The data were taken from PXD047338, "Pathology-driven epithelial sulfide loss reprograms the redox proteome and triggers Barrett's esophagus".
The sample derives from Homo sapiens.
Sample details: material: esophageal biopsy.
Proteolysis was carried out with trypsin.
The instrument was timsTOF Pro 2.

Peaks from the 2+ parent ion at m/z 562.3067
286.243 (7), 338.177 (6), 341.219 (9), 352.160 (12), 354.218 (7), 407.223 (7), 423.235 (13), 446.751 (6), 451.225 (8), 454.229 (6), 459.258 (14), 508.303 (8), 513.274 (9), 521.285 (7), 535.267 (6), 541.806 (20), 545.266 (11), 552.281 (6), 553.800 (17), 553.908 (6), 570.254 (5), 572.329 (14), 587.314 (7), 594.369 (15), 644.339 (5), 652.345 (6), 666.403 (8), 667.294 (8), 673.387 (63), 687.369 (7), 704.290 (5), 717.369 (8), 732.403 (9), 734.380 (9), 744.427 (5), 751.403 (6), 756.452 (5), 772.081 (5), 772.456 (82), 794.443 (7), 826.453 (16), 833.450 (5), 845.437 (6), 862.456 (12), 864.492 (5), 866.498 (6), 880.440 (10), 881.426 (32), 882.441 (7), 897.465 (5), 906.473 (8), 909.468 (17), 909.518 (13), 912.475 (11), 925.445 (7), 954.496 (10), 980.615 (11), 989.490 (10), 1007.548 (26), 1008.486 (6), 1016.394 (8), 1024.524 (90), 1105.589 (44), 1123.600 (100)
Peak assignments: y(3) at 341.219 | precursor-NH3++ at 553.800 | y(5) at 594.369 | y(7) at 794.443 | b(8) at 880.440 | y(8) at 909.468 | precursor at 1123.600
Ranking:
- TLDEAPRPPK, probability 0.90
Elemental formula: C49H82N14O16
Calculated mass: 1122.6033 Da
Precursor error: -4.0 ppm
Matched intensity: 19%
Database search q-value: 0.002
Order not fixed by the main ion series: T1-L2, E4-A5, P6-R7, P9-K10